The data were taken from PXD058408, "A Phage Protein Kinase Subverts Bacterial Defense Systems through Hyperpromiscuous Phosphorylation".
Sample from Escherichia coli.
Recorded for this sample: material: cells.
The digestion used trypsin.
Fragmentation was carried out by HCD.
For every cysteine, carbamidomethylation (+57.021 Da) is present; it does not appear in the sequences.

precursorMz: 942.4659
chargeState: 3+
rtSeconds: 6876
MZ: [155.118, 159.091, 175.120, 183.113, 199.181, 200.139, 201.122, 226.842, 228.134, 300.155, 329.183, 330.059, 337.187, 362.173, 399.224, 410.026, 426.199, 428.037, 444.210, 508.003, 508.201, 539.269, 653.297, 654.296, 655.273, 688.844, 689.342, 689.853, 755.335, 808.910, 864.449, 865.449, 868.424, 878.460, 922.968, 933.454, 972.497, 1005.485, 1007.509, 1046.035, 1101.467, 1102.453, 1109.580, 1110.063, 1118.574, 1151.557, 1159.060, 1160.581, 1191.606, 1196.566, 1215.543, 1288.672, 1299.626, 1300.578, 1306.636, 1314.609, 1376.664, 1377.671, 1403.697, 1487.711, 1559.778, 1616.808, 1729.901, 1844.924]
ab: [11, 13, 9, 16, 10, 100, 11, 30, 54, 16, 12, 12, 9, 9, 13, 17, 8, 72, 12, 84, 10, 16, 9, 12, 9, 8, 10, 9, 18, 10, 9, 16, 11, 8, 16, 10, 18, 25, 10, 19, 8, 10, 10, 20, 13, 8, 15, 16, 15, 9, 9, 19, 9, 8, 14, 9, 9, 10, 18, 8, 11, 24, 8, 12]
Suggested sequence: NLTDYGAFVDLGGVDGLLHITDMAW[Trp->Kynurenin]K - 90%
Modified residues: oxidation to kynurenine on W25 | Formula: C127H193N31O40S | Intensity explained: 51% | Protein's organism: Escherichia coli | Precursor neutral mass: 2824.376 Da | Stretches of unproven order: N1-L2, G6-A7, G13-V14, G16-L17, M23-A24, W25-K26
Marked peaks: {"y2": 337.19, "y4": 539.27, "y5": 654.30, "y6": 755.34, "y7": 868.42, "y8": 1005.49, "y9": 1118.57, "y11": 1288.67, "y12": 1403.70, "y14": 1559.78, "y15": 1616.81, "y15 2+": 808.91, "y16": 1729.90, "y16 2+": 865.45, "y17": 1844.92, "y17 2+": 922.97, "y18 2+": 972.50, "y19 2+": 1046.04, "y21 2+": 1110.06, "y22 2+": 1191.61, "y24 2+": 1299.63, "b2": 228.13, "b3": 329.18, "b4": 444.21, "b4-H2O": 426.20, "a2": 200.14, "internal FVD": 362.17, "internal DGLL": 399.22, "imm. W": 159.09}